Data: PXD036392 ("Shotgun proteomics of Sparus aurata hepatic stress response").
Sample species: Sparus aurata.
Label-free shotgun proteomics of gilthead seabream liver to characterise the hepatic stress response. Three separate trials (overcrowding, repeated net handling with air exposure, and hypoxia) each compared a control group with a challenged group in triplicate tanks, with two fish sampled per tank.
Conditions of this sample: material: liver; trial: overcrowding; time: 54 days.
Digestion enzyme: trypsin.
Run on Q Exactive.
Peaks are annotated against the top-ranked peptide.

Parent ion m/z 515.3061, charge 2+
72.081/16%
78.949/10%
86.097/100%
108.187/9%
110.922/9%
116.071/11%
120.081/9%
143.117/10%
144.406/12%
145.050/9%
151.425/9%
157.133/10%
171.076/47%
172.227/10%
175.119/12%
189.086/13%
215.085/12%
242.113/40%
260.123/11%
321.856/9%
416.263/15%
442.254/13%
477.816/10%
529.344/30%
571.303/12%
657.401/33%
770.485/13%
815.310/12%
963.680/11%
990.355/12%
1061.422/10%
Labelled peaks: 175.119: y1, 416.263: y3, 529.344: y4, 657.401: y5, 770.485: y6, 189.086: b2, 260.123: b3, 171.076: b2-H2O, 242.113: b3-H2O, 86.097: L/I immonium
Ranking:
#1 STAIQLIQR 99%
Mods: none
Monoisotopic mass: 1028.5978 Da
Bond coverage: 6 of 8
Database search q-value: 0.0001
Protein match: Bile salt export pump (ABCB11, A0A671Y7U9)
Location: 487-495
Measured neutral mass: 1028.598 Da